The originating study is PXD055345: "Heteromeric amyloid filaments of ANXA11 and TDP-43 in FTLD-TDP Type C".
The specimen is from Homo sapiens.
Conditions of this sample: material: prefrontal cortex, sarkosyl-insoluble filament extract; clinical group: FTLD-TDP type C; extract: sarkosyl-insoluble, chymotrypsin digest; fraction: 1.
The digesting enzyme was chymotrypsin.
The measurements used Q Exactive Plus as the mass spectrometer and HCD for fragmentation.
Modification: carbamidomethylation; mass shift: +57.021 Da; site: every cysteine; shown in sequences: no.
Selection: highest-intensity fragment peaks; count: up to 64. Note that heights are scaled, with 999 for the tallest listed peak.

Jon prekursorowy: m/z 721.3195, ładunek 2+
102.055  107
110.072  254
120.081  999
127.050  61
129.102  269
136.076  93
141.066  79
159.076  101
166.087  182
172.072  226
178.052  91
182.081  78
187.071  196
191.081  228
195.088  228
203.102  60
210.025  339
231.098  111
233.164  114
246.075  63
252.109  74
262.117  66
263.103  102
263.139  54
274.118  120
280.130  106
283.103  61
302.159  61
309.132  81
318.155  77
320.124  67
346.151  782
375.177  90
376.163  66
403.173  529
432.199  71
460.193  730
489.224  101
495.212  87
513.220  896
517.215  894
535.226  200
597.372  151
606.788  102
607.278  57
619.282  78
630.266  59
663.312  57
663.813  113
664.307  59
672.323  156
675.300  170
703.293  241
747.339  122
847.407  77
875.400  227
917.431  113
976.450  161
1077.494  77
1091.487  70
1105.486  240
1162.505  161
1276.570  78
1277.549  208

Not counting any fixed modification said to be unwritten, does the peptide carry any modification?
Nope.

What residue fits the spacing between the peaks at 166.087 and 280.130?
That is a gap of 114.043, so it matches asparagine (N) (residue mass 114.043).

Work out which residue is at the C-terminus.
F = phenylalanine.

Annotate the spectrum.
{"y1": 166.087, "y2": 280.130, "b2": 187.071, "b5": 619.282, "b6": 747.339, "b7": 875.400, "b8": 976.450, "b9": 1105.486, "b10": 1162.505, "b11": 1276.570, "y2-18": 262.117, "y2-17": 263.103, "y3-17": 320.124, "y9-17": 1091.487, "b11-17^2": 630.266, "a2": 159.076, "a7": 847.407, "a9": 1077.494, "immonium E": 102.055, "immonium F": 120.081}

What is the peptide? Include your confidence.
GEFERQQTEGNF (99%)

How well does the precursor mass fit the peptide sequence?
The mass error is -1.7 ppm, as the calculated m/z is 721.3208.

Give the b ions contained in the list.
b2, b5, b6, b7, b8, b9, b10 and b11.

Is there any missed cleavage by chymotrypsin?
1 (after F3).

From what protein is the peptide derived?
Transcription elongation factor A protein-like 7 (TCEAL7, Q9BRU2), residues 26 to 37.